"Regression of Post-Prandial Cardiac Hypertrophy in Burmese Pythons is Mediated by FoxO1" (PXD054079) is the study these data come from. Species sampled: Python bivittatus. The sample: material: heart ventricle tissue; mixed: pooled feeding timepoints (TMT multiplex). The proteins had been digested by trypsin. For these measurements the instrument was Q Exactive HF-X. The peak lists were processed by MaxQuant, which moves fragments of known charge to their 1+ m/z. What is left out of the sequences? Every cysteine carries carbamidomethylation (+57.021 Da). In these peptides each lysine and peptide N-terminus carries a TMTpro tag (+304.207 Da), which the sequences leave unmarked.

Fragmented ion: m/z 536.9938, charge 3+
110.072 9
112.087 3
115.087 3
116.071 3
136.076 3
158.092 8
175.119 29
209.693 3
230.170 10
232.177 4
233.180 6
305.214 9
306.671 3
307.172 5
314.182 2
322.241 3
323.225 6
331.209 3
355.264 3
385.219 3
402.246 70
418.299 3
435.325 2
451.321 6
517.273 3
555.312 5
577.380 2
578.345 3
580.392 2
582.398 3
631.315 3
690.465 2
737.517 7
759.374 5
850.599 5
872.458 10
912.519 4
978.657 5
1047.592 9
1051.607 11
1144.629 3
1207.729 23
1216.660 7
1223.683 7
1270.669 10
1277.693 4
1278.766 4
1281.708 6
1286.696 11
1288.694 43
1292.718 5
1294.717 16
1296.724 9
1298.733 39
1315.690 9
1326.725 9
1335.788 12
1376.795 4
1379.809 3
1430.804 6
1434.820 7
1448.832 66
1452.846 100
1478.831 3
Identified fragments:
- imm R-NH3, 112.087
- y1-NH3, 158.092
- y1, 175.119
- tag ion, 305.214
- y3-NH3, 314.182
- y3, 331.209
- y4-NH3, 385.219
- y4, 402.246
- y5, 517.273
- y6, 631.315
- b1, 737.517
- y7, 759.374
- b2, 850.599
- y8, 872.458
- b3, 978.657
- b5, 1207.729
- b6, 1278.766
- b7, 1335.788
Candidate sequences:
- KIQNDAGVR, 0.99
PTMs: only the fixed ones | Formula: C57[13C]14H123N17[15N]4O20 | Mass error: -0.5 ppm | Share of listed intensity explained: 30% | Bond coverage: 8 of 8 | Measured neutral mass: 1607.960 Da | Order taken from the database: none